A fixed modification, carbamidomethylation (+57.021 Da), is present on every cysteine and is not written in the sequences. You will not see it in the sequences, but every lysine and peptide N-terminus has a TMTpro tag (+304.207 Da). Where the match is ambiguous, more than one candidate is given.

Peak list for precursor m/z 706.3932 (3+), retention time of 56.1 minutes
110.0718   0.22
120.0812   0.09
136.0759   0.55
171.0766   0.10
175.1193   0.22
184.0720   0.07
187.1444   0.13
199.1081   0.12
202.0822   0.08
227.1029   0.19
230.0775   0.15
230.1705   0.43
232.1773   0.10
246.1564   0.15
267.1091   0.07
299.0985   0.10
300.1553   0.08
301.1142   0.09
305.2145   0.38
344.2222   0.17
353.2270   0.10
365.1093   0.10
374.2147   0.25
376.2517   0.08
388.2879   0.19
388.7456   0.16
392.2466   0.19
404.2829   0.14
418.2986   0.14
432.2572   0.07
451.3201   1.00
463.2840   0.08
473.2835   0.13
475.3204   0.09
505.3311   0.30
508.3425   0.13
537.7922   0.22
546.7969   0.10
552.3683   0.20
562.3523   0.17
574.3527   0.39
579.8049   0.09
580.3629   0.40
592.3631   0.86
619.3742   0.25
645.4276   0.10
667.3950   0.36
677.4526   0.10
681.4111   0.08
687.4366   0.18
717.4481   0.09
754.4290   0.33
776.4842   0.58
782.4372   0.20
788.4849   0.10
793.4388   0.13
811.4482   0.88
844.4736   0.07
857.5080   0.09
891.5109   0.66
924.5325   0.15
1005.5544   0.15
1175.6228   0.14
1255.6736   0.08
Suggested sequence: SLSLADNSTIGSSEK - 99%
PTMs: only the fixed ones
Mass error: +3.3 ppm
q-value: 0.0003
Precursor neutral mass: 2116.158 Da
Residues whose order the peaks leave open: L4-A5, S8-T9
What each peak is:
451.3201 y1
580.3629 y2
667.3950 y3
754.4290 y4
811.4482 y5
924.5325 y6
392.2466 b1
505.3311 b2
592.3631 b3
776.4842 b5
891.5109 b6
1005.5544 b7
562.3523 y2-H2O
793.4388 y5-H2O
574.3527 b3-H2O
687.4366 b4-H2O
1175.6228 b9-H2O
184.0720 int(NS-H2O)
202.0822 int(NS)
230.0775 int(DN)
300.1553 int(LAD)
301.1142 int(ADN)
305.2145 tag ion

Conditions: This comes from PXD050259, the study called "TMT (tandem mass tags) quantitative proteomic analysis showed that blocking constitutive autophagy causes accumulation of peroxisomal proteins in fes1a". Derived from Arabidopsis thaliana. The sample: material: seedlings; medium: MS solid medium. Enzyme: trypsin. Fragmentation was carried out by HCD, with Q Exactive HF as the instrument.